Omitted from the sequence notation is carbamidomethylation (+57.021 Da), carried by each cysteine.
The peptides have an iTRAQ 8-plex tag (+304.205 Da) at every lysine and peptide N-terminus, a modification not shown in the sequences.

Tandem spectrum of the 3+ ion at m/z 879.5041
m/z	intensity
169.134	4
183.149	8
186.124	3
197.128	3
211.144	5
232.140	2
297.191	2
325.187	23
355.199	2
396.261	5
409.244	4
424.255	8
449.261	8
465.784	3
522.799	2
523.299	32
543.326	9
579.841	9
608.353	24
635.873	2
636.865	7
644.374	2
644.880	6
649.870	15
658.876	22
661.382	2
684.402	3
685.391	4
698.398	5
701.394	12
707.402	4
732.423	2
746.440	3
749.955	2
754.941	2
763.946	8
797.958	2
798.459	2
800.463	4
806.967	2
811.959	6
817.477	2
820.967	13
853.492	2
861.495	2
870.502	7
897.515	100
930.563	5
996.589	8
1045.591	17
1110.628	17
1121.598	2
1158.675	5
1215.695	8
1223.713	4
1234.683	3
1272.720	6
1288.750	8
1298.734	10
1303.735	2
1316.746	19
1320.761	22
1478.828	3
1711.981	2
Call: RGVEAIDLGTPINVPVGTPTLGR (confident, 99%)
Mods: only the fixed ones | Molecular formula: C109[13C]7H198N33[15N]O35 | Monoisotopic mass: 2635.4964 Da | Cleavages seen: 16 of 22 | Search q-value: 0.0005 | Observed mass: 2635.490 Da | Order taken from the database: R1-E4, P19-L21, G22-R23
Peak annotations:
169.13  int(VP-CO)
183.15  int(PI-CO)
197.13  int(VP)
211.14  int(PI)
232.14  y2
325.19  int(PIN)
355.20  int(PVGT)
409.24  b5^2
424.26  int(PINV)
449.26  y9^2
465.78  b6^2
523.30  b7^2
543.33  y5
579.84  b8^2
608.35  b9^2
644.37  y6
649.87  b10-H2O^2
658.88  b10^2
698.40  b11-H2O^2
701.39  y7
707.40  b11^2
746.44  b4
754.94  b12-H2O^2
763.95  b12^2
800.46  y8
811.96  b13-H2O^2
817.48  b5
820.97  b13^2
861.50  b14-H2O^2
870.50  b14^2
897.52  y9
930.56  b6
996.59  y10
1045.59  b7
1110.63  y11
1158.68  b8
1215.70  b9
1223.71  y12
1288.75  a10
1298.73  b10-H2O
1303.74  y13-NH3
1316.75  b10
1320.76  y13
1478.83  y15

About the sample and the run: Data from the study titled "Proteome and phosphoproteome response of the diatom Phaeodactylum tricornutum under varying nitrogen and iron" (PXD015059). The analysed material came from Phaeodactylum tricornutum. Sample conditions: material: cells. The proteins underwent trypsin digestion. Acquisition was done on LTQ Orbitrap Velos.